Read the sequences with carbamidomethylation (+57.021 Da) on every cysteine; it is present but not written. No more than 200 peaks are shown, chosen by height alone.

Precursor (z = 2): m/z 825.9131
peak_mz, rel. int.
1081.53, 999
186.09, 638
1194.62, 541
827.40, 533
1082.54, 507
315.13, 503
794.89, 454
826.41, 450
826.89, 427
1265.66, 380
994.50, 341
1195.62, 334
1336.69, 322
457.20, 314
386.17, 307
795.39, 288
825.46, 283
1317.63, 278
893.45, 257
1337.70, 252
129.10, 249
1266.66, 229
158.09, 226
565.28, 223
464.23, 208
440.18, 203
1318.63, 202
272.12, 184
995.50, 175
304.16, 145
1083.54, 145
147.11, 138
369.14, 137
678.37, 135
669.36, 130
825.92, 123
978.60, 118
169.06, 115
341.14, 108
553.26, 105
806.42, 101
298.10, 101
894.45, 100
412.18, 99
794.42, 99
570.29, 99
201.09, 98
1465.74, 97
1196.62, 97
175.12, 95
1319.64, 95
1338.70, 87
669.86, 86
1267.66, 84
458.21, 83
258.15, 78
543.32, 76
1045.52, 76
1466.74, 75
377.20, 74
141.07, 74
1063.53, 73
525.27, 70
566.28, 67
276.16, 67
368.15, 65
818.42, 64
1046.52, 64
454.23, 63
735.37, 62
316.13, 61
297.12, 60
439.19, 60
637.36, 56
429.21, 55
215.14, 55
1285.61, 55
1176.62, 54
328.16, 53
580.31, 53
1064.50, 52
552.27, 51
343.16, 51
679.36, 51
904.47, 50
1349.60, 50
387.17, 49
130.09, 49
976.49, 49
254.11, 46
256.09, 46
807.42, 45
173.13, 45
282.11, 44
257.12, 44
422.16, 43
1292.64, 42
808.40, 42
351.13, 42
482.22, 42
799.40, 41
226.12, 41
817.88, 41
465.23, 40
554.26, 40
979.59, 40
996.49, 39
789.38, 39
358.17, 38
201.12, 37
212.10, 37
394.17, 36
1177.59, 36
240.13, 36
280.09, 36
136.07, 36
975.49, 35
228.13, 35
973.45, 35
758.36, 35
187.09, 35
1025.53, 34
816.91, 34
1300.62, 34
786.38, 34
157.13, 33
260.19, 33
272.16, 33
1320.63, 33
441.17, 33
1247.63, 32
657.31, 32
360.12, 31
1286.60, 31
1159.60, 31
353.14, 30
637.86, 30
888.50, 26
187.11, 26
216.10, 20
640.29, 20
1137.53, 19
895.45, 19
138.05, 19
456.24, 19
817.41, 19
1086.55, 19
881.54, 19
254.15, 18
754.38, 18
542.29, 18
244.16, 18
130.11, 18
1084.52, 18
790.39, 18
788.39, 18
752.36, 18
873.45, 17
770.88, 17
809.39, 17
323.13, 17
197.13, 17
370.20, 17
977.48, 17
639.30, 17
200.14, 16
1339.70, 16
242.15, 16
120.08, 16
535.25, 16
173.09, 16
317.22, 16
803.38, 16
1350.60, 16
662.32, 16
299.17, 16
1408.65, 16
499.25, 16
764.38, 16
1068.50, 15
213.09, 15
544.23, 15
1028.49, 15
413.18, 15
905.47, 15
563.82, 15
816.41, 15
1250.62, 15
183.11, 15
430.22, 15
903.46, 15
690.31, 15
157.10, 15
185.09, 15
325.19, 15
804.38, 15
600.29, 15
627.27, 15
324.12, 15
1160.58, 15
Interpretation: NAEAALSTSQLTSTEK
Confidence in the match: 0.99
Monoisotopic mass: 1649.8108 Da
Share of listed intensity explained: 60%
Cleavages seen: 14 of 15
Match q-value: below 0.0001
Neutral mass: 1649.812 Da
Order not fixed by the main ion series: N1-A2
Peak labels: 129.10 y1-H2O, 130.09 y1-NH3, 130.11 y1-H2O+i, 147.11 y1, 158.09 a2, 169.06 b2-NH3, 173.09 internal AE-CO, 173.13 internal LS-CO, 183.11 internal LS-H2O, 186.09 b2, 187.09 b2+i, 197.13 internal LT-H2O, 201.09 internal AE, 201.12 internal LS, 215.14 internal LT, 216.10 internal SQ, 242.15 internal QL, 254.11 internal AEA-H2O, 258.15 y2-H2O, 272.12 internal AEA, 272.16 internal ALS, 276.16 y2, 297.12 b3-H2O, 298.10 b3-NH3, 315.13 b3, 316.13 b3+i, 368.15 b4-H2O, 369.14 b4-NH3, 377.20 y3, 386.17 b4, 387.17 b4+i, 429.21 a5, 439.19 b5-H2O, 440.18 b5-NH3, 441.17 b5-NH3+i, 457.20 b5, 458.21 b5+i, 464.23 y4, 542.29 a6, 553.26 b6-NH3, 554.26 b6-NH3+i, 565.28 y5, 566.28 y5+i, 570.29 b6, 640.29 b7-NH3, 678.37 y6, 806.42 y7, 807.42 y7+i, 816.91 parent-H2O^2, 817.41 parent-H2O^2+i, 825.92 parent^2, 893.45 y8, 894.45 y8+i, 973.45 b10, 976.49 y9-H2O, 994.50 y9, 995.50 y9+i, 1063.53 y10-H2O, 1064.50 y10-NH3, 1081.53 y10, 1082.54 y10+i, 1083.54 y10+2i, 1086.55 b11, 1176.62 y11-H2O, 1177.59 y11-NH3, 1194.62 y11, 1195.62 y11+i, 1196.62 y11+2i, 1265.66 y12, 1266.66 y12+i, 1267.66 y12+2i, 1336.69 y13, 1337.70 y13+i, 1338.70 y13+2i, 1339.70 y13+3i, 1465.74 y14, 1466.74 y14+i

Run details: Source species: Nasonia vitripennis. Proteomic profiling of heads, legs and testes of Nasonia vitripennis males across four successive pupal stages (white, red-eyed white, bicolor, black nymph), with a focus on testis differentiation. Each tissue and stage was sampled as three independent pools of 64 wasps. The proteins were cleaved with trypsin. Measured on Q Exactive HF.